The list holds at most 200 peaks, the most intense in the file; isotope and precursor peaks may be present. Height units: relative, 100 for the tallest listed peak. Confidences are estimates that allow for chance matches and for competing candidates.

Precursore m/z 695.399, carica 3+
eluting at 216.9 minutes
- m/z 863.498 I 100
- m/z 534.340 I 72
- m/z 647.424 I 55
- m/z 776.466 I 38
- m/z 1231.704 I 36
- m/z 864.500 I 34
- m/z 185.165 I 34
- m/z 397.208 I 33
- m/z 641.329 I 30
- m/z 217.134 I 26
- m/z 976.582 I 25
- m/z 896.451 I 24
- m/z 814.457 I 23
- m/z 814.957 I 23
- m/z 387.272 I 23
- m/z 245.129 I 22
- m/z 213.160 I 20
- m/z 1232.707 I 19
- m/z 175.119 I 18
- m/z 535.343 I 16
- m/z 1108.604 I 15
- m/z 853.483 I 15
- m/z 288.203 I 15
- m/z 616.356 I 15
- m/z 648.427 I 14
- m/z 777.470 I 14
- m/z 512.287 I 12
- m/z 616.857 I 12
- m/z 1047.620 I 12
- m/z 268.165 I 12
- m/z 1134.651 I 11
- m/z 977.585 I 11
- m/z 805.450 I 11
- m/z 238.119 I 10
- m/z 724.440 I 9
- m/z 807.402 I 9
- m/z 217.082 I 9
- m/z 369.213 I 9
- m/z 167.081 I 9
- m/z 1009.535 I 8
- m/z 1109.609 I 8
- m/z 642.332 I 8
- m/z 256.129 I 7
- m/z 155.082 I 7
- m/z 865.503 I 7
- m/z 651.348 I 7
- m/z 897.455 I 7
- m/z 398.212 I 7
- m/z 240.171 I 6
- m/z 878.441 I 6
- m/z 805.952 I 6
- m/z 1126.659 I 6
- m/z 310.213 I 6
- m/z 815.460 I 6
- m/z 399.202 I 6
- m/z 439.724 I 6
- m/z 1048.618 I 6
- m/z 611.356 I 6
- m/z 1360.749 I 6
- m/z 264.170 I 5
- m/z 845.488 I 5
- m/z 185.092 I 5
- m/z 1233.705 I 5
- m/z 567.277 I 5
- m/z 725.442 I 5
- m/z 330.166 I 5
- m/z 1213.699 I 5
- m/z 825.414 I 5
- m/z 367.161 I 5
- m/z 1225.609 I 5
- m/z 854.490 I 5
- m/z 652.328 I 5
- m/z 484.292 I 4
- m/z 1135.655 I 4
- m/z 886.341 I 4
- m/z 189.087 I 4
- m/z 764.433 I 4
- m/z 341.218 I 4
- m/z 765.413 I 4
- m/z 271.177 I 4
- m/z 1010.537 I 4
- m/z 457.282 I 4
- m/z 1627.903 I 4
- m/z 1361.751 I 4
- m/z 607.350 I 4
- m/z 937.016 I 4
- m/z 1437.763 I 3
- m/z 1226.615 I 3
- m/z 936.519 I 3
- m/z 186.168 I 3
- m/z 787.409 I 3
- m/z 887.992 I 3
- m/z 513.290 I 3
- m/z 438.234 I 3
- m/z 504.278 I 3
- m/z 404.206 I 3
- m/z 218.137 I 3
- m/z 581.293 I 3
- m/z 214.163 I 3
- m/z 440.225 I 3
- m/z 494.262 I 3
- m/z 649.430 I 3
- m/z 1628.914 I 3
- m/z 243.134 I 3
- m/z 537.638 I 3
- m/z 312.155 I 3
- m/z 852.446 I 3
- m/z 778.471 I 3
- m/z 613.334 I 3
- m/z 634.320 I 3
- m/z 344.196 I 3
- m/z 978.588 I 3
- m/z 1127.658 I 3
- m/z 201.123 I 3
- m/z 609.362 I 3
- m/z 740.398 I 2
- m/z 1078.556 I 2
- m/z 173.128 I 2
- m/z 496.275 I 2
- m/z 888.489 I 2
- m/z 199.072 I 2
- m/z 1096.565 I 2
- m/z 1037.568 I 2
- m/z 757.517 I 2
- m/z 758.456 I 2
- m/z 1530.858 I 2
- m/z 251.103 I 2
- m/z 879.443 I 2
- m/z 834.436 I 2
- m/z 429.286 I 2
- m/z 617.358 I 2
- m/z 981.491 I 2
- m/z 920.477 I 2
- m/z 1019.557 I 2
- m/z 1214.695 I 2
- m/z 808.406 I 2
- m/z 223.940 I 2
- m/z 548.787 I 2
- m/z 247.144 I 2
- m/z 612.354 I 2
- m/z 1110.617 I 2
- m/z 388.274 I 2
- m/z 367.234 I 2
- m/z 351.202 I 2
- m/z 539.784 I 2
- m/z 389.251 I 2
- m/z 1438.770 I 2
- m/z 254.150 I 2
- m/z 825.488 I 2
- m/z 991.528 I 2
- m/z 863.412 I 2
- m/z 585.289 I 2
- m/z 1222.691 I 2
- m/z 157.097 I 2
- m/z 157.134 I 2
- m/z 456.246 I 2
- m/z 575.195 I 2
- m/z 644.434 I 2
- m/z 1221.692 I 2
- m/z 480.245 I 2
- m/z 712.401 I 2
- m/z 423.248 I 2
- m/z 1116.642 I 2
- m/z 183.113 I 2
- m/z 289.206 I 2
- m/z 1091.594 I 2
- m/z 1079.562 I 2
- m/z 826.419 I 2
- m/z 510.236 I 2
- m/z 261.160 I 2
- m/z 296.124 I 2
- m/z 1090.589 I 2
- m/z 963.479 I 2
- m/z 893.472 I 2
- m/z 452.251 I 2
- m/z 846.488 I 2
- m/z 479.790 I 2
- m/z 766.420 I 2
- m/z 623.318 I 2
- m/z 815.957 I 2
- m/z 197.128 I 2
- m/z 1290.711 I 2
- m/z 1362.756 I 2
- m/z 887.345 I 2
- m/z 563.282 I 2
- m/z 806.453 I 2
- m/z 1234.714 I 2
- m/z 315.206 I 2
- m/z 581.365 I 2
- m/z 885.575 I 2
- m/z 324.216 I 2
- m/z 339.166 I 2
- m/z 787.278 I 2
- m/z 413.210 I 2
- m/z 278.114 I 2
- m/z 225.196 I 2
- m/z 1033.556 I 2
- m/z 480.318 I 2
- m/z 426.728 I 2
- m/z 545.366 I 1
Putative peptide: VLPFPGIEPSALSEIFVLR, probability 0.99
Monoisotopic mass: 2083.1718 Da; Explained intensity: 81%; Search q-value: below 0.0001; Organism: Drosophila melanogaster; Measured neutral mass: 2083.175 Da; Order taken from the database: V1-L2
Matched peaks: 155.082: internal-PG, 157.097: internal-PS-CO, 167.081: internal-PS-H2O, 173.128: internal-LS-CO, 175.119: y1, 183.113: internal-LS-H2O, 185.092: internal-PS, 185.165: a2, 186.168: a2 M+1, 189.087: internal-SE-CO, 199.072: internal-SE-H2O, 201.123: internal-LS, 213.160: b2, 214.163: b2 M+1, 217.082: internal-SE, 217.134: internal-PF-CO, 218.137: internal-PF-CO M+1, 238.119: internal-PSA-H2O, 243.134: internal-IE, 245.129: internal-PF, 247.144: internal-FV, 256.129: internal-PSA, 261.160: internal-IF, 268.165: internal-PGI, 271.177: y2-NH3, 288.203: y2, 289.206: y2 M+1, 310.213: b3, 312.155: internal-LSE-H2O, 324.216: y5++, 330.166: internal-LSE, 369.213: internal-PSAL, 387.272: y3, 388.274: y3 M+1, 397.208: internal-PGIE, 398.212: internal-PGIE M+1, 399.202: internal-PFPG, 423.248: y7-H2O++, 429.286: a4, 456.246: internal-PSALS, 457.282: b4, 479.790: y8-H2O++, 494.262: internal-PGIEP, 512.287: internal-PFPGI, 513.290: internal-PFPGI M+1, 534.340: y4, 535.343: y4 M+1, 581.293: internal-PGIEPS, 585.289: internal-PSALSE, 607.350: y11-H2O++, 611.356: b6, 612.354: b6 M+1, 616.356: y11++, 616.857: y11++ M+1, 617.358: y11++ M+2, 641.329: internal-PFPGIE, 642.332: internal-PFPGIE M+1, 647.424: y5, 648.427: y5 M+1, 649.430: y5 M+2, 724.440: b7, 725.442: b7 M+1, 758.456: y6-H2O, 776.466: y6, 777.470: y6 M+1, 778.471: y6 M+2, 805.450: y15-H2O++, 805.952: y15-H2O++ M+1, 806.453: y15-H2O++ M+2, 814.457: y15++, 814.957: y15++ M+1, 815.460: y15++ M+2, 815.957: y15++ M+3, 825.488: a8, 845.488: y7-H2O, 846.488: y7-H2O M+1, 853.483: b8, 854.490: b8 M+1, 863.498: y7, 864.500: y7 M+1, 865.503: y7 M+2, 887.992: y16++, 888.489: y16++ M+1, 936.519: y17++, 937.016: y17++ M+1, 976.582: y8, 977.585: y8 M+1, 978.588: y8 M+2, 1019.557: b10-H2O, 1037.568: b10, 1047.620: y9, 1048.618: y9 M+1, 1090.589: b11-H2O, 1091.594: b11-H2O M+1, 1108.604: b11, 1109.609: b11 M+1, 1110.617: b11 M+2, 1116.642: y10-H2O, 1134.651: y10, 1135.655: y10 M+1, 1213.699: y11-H2O, 1214.695: y11-H2O M+1, 1221.692: b12, 1222.691: b12 M+1, 1231.704: y11, 1232.707: y11 M+1, 1233.705: y11 M+2, 1234.714: y11 M+3, 1290.711: b13-H2O, 1360.749: y12, 1361.751: y12 M+1, 1362.756: y12 M+2, 1437.763: b14, 1438.770: b14 M+1, 1530.858: y14, 1627.903: y15, 1628.914: y15 M+1

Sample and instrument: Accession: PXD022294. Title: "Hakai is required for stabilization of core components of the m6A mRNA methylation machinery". Species of origin: Drosophila melanogaster. Experimental condition: strain: S2R+; material: cells; genotype: control knockdown (lacZ dsRNA). Proteolytic enzyme: trypsin. Mass spectrometer Q Exactive Plus, fragmentation HCD.